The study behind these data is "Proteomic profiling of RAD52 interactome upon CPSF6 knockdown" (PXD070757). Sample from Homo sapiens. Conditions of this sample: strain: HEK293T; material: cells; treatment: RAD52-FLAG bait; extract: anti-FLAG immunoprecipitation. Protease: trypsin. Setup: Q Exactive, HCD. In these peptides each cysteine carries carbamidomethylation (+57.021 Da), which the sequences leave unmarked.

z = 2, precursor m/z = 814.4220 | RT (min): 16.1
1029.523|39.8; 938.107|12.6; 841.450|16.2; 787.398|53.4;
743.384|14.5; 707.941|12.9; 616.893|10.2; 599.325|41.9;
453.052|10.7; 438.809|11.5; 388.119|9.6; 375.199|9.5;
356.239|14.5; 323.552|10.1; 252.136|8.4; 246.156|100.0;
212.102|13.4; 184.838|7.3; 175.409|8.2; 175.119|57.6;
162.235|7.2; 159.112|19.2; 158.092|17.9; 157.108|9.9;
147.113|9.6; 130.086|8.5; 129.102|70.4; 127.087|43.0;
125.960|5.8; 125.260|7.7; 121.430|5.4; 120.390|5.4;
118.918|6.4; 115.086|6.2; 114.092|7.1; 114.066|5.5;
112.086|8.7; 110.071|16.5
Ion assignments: y2 = 246.156, y1 = 175.119, y7 = 787.398, b5 = 599.325, y9 = 1029.523, y1-NH3 = 158.092, b7 = 841.450, b3 = 356.239, y1-H2O = 157.108, y3 = 375.199, immonium R-NH3 = 112.086
Top candidate: AKRQDLEPSVEEAR [0.90]
Elemental formula: C67H114N22O25
Error: -1.9 ppm
Explained intensity: 51%
Bond coverage: 6 of 13
Protein match: DNA repair protein RAD52 homolog (RAD52, P43351)
Precursor neutral mass: 1626.829 Da